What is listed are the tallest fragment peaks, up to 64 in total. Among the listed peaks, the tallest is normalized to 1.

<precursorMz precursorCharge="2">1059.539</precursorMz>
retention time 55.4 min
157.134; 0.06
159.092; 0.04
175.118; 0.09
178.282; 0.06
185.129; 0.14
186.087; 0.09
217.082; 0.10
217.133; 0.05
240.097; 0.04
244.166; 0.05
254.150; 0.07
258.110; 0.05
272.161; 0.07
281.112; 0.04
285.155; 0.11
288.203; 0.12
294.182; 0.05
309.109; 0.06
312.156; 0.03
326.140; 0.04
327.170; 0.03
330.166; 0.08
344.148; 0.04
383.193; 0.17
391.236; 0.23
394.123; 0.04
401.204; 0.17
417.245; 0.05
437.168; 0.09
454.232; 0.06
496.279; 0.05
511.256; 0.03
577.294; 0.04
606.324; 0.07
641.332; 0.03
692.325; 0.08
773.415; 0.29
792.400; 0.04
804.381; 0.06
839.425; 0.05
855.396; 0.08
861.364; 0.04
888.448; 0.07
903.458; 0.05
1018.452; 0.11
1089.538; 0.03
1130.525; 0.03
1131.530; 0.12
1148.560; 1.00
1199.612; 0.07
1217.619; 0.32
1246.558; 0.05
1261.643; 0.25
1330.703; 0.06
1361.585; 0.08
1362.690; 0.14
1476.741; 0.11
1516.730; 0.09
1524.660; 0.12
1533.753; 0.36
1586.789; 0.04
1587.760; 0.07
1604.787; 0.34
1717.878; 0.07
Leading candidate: unidentified
Measured neutral mass: 2117.063 Da

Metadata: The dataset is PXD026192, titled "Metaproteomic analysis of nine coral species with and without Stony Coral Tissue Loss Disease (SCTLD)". Recorded for this sample: organism: Pseudodiploria clivosa; material: coral nubbin (tissue with skeleton). Protein digestion was performed with trypsin. The instrument in this experiment was Orbitrap Fusion Lumos.